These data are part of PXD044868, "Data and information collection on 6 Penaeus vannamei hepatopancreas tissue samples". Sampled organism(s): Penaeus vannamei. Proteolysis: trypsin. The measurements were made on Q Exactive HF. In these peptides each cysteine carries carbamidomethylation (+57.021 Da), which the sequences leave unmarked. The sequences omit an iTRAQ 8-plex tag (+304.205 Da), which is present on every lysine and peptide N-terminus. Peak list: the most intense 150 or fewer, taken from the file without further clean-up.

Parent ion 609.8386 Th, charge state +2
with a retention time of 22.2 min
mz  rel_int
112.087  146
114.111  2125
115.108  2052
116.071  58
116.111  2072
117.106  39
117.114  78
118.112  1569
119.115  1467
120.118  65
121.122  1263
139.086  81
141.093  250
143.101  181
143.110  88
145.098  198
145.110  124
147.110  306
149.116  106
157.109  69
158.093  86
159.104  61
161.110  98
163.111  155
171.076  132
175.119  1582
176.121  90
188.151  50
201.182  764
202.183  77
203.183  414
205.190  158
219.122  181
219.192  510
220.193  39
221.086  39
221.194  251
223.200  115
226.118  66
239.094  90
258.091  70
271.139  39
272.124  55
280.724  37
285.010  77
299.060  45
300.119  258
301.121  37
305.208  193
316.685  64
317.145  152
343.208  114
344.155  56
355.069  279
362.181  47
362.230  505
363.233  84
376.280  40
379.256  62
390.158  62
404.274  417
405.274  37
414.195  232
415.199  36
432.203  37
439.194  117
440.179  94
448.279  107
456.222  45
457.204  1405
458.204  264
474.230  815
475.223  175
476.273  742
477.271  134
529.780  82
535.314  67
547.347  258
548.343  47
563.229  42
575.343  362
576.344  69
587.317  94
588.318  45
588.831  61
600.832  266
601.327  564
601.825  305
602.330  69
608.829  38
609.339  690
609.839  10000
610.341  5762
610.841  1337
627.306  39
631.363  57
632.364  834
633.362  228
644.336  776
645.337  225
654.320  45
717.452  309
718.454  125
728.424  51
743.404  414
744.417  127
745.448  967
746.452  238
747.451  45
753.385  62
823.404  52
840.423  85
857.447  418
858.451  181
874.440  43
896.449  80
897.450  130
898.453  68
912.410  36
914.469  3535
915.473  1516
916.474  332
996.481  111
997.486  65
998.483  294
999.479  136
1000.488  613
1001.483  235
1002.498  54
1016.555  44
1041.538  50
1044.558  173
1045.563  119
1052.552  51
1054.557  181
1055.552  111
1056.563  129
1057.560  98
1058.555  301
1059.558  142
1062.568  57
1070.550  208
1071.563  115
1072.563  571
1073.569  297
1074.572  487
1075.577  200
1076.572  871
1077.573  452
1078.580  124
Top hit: GNVGLP[Oxidation]GER, probability 0.75; else none of these, probability 0.25
Observed mass: 1217.663 Da
Assigned peaks:
* 112.087 = Imm-R-NH3
* 114.111 = reporter
* 115.108 = reporter
* 116.111 = reporter
* 117.106 = reporter
* 117.114 = reporter
* 118.112 = reporter
* 119.115 = reporter
* 120.118 = reporter
* 121.122 = reporter
* 157.109 = y1-H2O
* 158.093 = y1-NH3
* 175.119 = y1
* 176.121 = y1 iso1
* 271.139 = internal-NVG
* 300.119 = internal-P[Oxidation]GE
* 301.121 = internal-P[Oxidation]GE iso1
* 344.155 = y3-NH3
* 362.230 = b1
* 363.233 = b1 iso1
* 448.279 = a2
* 456.222 = y4-H2O
* 457.204 = y4-NH3
* 458.204 = y4-NH3 iso1
* 474.230 = y4
* 476.273 = b2
* 547.347 = a3
* 575.343 = b3
* 576.344 = b3 iso1
* 587.317 = y5
* 588.318 = y5 iso1
* 600.832 = parent-H2O++
* 601.327 = parent-NH3++
* 601.825 = parent-NH3++ iso1
* 602.330 = parent-NH3++ iso2
* 609.839 = parent++
* 610.341 = parent++ iso1
* 610.841 = parent++ iso2
* 627.306 = y6-NH3
* 632.364 = b4
* 633.362 = b4 iso1
* 644.336 = y6
* 645.337 = y6 iso1
* 717.452 = a5
* 718.454 = a5 iso1
* 728.424 = b5-NH3
* 743.404 = y7
* 745.448 = b5
* 746.452 = b5 iso1
* 747.451 = b5 iso2
* 840.423 = y8-NH3
* 857.447 = y8
* 858.451 = y8 iso1
* 1044.558 = b8
* 1045.563 = b8 iso1